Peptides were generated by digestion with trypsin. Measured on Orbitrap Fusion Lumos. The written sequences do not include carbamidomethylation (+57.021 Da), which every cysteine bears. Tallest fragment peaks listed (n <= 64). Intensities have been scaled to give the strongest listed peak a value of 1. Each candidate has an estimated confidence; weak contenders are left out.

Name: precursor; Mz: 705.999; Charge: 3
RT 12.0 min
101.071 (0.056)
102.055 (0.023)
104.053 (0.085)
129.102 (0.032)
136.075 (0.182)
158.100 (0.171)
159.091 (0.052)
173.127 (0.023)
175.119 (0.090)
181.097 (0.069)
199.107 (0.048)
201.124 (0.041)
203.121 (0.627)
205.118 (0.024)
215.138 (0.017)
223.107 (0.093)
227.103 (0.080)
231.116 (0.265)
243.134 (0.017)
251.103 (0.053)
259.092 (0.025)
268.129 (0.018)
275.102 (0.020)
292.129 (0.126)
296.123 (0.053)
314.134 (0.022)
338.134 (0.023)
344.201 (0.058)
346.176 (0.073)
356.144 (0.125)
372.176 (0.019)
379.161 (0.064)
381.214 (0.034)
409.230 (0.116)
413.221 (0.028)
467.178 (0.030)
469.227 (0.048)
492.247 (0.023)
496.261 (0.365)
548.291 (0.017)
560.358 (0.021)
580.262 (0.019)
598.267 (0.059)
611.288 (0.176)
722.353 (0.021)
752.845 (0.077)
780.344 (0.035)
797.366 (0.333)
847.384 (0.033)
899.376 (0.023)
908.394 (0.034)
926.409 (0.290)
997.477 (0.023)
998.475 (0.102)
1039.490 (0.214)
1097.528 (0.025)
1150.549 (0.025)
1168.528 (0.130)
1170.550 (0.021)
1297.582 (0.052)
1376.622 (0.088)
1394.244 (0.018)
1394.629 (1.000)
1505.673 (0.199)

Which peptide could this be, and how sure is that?
  MVLSYQPEELEWDSPHR (0.99)

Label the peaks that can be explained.
101.071 imm(Q) | 102.055 imm(E) | 104.053 imm(M) | 136.075 imm(Y) | 159.091 imm(W) | 173.127 int(LS-CO) | 175.119 y(1) | 199.107 int(PE-CO) | 201.124 int(LS) | 203.121 a(2) | 205.118 y(3)(2+) | 215.138 int(EL-CO) | 223.107 int(SY-CO) | 227.103 int(PE) | 231.116 b(2) | 243.134 int(EL) | 251.103 int(SY) | 259.092 int(EE) | 292.129 int(YQ) | 338.134 int(PEE-H2O) | 344.201 b(3) | 356.144 int(PEE) | 372.176 int(EEL) | 379.161 int(SYQ) | 409.230 y(3) | 413.221 b(4)-H2O | 469.227 int(PEEL) | 492.247 int(LSYQ) | 496.261 y(4) | 598.267 int(PEELE) | 611.288 y(5) | 722.353 b(6) | 752.845 y(12)-H2O(2+) | 780.344 y(6)-NH3 | 797.366 y(6) | 908.394 y(7)-H2O | 926.409 y(7) | 1039.490 y(8) | 1168.528 y(9) | 1297.582 y(10) | 1376.622 y(11)-H2O | 1394.629 y(11)